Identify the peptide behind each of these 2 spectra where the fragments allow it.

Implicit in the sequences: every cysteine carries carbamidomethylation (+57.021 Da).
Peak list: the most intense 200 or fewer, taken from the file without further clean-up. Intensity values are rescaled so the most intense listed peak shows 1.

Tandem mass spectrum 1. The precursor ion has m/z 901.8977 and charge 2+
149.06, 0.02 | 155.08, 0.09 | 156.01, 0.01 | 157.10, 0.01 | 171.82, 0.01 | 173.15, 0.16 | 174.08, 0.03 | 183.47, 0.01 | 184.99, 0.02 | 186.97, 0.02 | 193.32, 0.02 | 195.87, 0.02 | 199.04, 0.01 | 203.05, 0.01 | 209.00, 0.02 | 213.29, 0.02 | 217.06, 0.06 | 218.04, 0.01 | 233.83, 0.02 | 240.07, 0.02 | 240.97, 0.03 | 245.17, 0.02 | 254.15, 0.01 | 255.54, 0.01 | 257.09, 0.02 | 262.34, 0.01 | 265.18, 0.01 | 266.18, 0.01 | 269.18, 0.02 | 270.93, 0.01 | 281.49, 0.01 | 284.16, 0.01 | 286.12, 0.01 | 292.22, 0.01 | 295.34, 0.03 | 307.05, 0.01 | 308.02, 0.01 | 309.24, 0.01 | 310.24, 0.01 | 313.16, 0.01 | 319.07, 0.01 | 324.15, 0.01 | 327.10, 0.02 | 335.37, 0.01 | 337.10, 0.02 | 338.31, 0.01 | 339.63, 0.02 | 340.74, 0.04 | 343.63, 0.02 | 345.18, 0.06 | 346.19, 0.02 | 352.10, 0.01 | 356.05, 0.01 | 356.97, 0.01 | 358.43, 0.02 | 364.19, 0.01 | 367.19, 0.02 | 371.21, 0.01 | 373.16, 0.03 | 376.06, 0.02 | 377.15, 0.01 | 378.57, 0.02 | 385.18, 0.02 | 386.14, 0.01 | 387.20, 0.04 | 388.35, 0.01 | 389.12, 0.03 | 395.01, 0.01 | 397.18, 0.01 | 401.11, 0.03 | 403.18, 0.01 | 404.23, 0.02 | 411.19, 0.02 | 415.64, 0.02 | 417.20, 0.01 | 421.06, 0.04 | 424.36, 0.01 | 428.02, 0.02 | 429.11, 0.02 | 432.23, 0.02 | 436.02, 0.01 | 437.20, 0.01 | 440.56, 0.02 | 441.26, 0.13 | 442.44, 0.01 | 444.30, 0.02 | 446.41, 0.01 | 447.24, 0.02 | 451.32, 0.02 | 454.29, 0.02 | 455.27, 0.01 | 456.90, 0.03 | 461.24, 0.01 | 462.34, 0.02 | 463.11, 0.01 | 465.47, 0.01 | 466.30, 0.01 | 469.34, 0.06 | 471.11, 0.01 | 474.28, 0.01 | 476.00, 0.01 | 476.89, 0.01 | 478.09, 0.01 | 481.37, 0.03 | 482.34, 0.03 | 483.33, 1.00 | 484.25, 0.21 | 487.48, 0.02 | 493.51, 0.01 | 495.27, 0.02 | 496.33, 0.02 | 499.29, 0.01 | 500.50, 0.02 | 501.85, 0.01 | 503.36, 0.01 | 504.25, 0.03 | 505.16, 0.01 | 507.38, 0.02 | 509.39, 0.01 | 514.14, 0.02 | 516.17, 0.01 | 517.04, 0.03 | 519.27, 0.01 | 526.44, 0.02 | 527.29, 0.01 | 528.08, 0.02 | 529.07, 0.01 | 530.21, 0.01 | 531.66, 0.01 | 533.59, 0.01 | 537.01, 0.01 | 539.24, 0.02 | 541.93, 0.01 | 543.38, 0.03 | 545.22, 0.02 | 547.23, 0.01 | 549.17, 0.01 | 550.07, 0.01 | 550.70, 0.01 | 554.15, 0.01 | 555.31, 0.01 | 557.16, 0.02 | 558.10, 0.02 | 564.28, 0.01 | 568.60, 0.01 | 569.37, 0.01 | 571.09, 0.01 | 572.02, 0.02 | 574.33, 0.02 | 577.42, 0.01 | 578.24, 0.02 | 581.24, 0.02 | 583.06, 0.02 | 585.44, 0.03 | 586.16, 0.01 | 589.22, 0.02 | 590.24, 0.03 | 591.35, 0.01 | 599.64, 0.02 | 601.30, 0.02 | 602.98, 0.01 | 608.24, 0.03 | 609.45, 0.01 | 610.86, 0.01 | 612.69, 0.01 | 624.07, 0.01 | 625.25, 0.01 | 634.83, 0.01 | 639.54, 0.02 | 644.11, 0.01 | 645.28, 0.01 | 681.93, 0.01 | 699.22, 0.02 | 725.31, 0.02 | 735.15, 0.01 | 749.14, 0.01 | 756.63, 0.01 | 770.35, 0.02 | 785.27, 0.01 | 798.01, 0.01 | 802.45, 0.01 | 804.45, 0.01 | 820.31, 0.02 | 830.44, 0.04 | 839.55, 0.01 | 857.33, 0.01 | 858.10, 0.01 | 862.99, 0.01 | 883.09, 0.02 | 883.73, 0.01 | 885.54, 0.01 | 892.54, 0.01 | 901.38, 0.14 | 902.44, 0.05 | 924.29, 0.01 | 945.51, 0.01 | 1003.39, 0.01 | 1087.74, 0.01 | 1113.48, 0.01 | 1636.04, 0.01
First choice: unknown

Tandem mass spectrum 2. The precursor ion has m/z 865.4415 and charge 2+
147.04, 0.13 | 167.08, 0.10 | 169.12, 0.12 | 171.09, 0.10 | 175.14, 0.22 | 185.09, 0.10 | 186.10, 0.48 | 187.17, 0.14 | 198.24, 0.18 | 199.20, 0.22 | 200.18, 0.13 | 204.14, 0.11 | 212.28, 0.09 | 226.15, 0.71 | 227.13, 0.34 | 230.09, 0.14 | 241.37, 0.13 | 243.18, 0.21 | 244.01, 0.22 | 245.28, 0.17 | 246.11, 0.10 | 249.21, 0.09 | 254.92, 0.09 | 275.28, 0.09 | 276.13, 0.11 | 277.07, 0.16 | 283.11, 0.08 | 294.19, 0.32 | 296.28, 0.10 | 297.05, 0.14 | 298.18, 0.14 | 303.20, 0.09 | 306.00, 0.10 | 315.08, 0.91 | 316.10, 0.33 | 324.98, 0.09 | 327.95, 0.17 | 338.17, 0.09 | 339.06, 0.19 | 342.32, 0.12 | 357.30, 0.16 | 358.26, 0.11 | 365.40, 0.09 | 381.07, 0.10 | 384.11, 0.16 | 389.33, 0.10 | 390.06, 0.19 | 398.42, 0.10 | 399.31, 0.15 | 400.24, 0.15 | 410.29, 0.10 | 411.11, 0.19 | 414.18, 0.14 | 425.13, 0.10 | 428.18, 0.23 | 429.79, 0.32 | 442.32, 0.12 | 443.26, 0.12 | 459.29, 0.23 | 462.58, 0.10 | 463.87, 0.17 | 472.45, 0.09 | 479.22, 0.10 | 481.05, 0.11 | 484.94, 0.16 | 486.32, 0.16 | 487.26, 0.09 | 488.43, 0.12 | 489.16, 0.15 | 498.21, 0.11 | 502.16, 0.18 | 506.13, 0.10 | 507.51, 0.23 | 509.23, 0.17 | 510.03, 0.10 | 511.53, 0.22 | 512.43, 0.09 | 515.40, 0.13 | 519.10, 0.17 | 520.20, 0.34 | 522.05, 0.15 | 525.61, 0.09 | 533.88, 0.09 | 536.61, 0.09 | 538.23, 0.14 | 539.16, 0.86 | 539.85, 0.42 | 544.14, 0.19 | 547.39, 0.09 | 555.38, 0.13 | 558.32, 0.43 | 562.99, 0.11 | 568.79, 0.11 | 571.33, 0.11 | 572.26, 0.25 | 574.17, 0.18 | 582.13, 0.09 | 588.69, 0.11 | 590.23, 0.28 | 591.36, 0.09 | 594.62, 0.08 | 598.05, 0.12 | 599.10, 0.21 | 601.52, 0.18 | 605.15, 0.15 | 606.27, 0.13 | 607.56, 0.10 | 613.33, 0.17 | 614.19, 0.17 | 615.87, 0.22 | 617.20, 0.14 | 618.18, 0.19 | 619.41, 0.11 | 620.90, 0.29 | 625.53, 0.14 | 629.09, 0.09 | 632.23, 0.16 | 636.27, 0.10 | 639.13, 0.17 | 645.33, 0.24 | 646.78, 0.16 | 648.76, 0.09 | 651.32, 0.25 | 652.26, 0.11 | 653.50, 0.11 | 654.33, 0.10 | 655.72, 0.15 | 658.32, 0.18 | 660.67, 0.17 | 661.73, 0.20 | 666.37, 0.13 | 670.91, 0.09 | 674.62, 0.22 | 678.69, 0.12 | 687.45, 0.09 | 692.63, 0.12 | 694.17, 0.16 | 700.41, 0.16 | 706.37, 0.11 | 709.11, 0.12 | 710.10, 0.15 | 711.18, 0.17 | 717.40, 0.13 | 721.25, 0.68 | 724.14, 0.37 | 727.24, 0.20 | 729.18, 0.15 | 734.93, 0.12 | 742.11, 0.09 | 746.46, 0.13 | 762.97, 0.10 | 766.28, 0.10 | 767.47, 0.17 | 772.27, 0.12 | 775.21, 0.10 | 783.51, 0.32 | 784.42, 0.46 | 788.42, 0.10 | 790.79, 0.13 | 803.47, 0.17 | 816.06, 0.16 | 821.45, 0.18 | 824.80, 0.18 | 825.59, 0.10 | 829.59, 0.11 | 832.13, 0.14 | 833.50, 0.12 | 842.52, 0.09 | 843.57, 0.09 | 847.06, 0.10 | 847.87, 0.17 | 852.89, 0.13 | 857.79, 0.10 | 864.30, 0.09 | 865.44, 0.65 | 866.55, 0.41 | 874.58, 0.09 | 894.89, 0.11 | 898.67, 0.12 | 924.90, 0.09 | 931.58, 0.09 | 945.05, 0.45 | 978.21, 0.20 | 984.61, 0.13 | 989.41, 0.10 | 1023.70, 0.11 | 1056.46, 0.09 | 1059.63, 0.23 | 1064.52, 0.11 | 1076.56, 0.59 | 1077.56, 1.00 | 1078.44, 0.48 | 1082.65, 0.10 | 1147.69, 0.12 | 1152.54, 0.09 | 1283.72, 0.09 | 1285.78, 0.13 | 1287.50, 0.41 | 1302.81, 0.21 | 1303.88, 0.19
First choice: VSGNRCASPVTGPGSKR (confidence 0.50)
Fragment matches: 175.14 (y1 +R), 303.20 (y2 +K), 1056.46 (y11), 244.01 (b3 +VSG), 1283.72 (b13), 169.12 (b2-H2O), 226.15 (b3-H2O), 727.24 (b7-H2O), 486.32 (a5)

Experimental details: The specimen is from Homo sapiens. Conditions of this sample: strain: iPSC-derived neural progenitor line GM8330-8; material: nuclear fraction; treatment: CHD8 immunoprecipitation (antibody NB100-60418, C-terminal); extract: co-immunoprecipitate, in-gel trypsin digest. Protease used: trypsin. Tandem mass spectra were obtained on Orbitrap Fusion by means of HCD fragmentation. Fragment tolerance: 0.5 m/z.